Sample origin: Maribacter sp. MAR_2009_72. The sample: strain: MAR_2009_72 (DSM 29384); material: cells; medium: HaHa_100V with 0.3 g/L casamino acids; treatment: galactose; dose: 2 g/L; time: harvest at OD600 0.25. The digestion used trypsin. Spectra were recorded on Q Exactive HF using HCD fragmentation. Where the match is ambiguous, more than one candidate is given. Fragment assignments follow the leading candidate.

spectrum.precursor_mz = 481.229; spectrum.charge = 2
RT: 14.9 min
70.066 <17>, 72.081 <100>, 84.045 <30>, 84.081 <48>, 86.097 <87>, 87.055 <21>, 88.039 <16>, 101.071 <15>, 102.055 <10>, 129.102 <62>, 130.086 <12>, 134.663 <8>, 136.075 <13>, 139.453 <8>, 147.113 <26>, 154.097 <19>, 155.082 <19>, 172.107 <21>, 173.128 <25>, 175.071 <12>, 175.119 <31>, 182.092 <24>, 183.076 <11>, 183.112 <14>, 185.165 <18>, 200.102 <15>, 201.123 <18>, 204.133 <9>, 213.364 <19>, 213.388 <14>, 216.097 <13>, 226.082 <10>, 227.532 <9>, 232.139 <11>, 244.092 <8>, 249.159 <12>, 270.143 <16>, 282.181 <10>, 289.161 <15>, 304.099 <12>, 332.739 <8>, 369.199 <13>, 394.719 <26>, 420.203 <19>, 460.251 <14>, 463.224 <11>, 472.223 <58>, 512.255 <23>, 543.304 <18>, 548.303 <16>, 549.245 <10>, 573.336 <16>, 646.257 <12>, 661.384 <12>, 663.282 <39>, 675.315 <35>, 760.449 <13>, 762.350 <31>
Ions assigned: [(175.119, "y1+"), (289.161, "y2+"), (420.203, "y3+"), (549.245, "y4+"), (663.282, "y5+"), (762.350, "y6+"), (200.102, "b2+"), (646.257, "y5-NH3+"), (182.092, "b2-H2O+"), (183.076, "b2-NH3+"), (101.071, "a1+"), (172.107, "a2+"), (472.223, "p-H2O++"), (72.081, "immonium V"), (84.045, "immonium E-H2O"), (87.055, "immonium N"), (102.055, "immonium E")]
ID: QAVNEMNR
Assignment confidence: 99%
Modifications: none; Matched intensity: 37%; Bond coverage: 6 of 7; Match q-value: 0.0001; Measured neutral mass: 960.443 Da; Order not shown by the fragments: Q1-A2